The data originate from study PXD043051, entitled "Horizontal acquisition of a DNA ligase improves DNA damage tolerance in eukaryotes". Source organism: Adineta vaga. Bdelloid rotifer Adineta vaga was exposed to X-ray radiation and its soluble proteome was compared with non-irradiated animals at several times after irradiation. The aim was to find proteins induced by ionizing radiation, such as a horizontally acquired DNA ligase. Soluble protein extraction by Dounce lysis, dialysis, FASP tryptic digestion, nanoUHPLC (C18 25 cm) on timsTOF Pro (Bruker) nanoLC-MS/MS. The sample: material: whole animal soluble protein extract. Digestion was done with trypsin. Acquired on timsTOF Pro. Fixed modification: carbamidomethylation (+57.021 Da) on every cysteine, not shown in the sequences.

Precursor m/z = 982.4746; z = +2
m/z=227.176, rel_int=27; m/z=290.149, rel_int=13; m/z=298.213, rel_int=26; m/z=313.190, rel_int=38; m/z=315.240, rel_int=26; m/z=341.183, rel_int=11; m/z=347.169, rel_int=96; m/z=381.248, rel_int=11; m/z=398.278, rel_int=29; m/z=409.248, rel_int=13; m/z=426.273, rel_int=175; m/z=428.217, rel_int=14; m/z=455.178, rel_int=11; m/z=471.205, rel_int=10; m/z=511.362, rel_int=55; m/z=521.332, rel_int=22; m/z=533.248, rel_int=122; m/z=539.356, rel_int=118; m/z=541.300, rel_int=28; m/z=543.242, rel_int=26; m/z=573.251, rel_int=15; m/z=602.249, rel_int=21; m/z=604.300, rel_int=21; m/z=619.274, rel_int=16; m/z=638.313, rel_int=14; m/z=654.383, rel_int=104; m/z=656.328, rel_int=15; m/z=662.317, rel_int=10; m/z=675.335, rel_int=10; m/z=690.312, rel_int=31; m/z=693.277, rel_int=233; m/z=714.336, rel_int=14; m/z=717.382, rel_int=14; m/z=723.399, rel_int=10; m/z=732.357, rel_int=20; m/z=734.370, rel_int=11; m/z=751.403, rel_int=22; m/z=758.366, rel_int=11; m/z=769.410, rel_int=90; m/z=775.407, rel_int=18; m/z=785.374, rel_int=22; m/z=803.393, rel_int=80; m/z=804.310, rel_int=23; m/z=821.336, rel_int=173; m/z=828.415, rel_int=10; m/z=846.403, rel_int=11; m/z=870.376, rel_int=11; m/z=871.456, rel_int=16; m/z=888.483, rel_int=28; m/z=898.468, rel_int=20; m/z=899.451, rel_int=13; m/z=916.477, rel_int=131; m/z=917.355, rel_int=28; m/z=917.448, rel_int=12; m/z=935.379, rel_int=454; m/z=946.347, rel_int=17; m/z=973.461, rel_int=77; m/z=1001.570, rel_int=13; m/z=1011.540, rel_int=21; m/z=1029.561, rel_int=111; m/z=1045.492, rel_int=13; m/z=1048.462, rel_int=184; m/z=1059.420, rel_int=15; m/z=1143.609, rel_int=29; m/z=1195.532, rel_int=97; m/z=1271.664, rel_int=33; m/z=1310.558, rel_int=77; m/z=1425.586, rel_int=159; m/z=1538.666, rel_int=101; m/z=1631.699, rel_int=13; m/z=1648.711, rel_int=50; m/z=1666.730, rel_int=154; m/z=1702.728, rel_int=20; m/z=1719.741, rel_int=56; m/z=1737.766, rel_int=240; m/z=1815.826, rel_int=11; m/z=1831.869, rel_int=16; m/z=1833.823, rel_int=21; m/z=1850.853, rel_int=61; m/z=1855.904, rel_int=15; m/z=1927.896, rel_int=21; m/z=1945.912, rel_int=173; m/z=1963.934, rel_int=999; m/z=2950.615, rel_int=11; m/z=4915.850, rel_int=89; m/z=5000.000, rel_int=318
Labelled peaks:
- 290.149: y2 +DR
- 347.169: y3 +G
- 533.248: y4 +W
- 693.277: y5 +C
- 821.336: y6 +Q
- 935.379: y7 +N
- 1048.462: y8 +I
- 1195.532: y9 +F
- 1310.558: y10 +D
- 1425.586: y11 +D
- 1538.666: y12 +L
- 1666.730: y13 +Q
- 1737.766: y14 +A
- 1850.853: y15 +L
- 227.176: b2 +IL
- 298.213: b3 +A
- 426.273: b4 +Q
- 539.356: b5 +L
- 654.383: b6 +D
- 769.410: b7 +D
- 916.477: b8 +F
- 1029.561: b9 +I
- 1143.609: b10 +N
- 1271.664: b11 +Q
- 804.310: y6-NH3
- 1648.711: y13-H2O
- 1719.741: y14-H2O
- 1833.823: y15-NH3
- 409.248: b4-NH3
- 751.403: b7-H2O
- 898.468: b8-H2O
- 899.451: b8-NH3
- 398.278: a4
- 511.362: a5
- 888.483: a8
- 1001.570: a9
- 973.461: precursor-H2O(2+)
- 1963.934: precursor
- 313.190: int. LAQ
- 428.217: int. AQLD
Assignment: ILAQLDDFINQCWGDR
How sure: 99%
Close rivals: nothing close
Molecular formula: C86H130N24O27S
Theoretical neutral mass: 1962.9258 Da
Precursor error: +4.5 ppm
Backbone bonds with an ion: 14 of 15
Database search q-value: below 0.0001